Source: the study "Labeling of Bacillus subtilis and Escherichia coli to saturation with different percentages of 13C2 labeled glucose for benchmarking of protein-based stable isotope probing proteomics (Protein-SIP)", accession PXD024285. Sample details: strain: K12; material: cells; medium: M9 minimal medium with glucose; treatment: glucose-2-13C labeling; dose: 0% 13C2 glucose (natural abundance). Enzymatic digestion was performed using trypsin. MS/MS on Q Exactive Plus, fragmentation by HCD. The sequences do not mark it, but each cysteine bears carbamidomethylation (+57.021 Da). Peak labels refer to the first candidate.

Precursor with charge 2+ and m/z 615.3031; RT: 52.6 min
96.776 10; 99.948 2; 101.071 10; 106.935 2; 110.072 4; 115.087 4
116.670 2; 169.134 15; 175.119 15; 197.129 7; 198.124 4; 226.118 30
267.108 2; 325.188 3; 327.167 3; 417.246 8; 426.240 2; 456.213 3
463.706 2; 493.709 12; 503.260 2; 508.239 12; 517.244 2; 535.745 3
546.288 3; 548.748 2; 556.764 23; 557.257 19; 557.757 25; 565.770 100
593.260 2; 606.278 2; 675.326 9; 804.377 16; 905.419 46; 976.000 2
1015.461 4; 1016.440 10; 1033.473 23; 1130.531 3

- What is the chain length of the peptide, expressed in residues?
  Peptide length = 10 residues.

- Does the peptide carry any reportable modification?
  No modifications to list.

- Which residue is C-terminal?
  R (arginine).

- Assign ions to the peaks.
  {"101.071": "imm(Q)", "169.134": "a2", "175.119": "y1", "197.129": "b2", "198.124": "internal PQ-28", "226.118": "internal PQ", "325.188": "b3", "327.167": "internal PQT", "417.246": "y3", "508.239": "y8-18(2+)", "517.244": "y8(2+)", "546.288": "y4", "556.764": "y9-18(2+)", "557.257": "y9-17(2+)", "557.757": "y9-17(2+) iso1", "565.770": "y9(2+)", "675.326": "y5", "804.377": "y6", "905.419": "y7", "1015.461": "y8-18", "1033.473": "y8", "1130.531": "y9"}

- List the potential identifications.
  VPQTEEELER
Probability: 0.99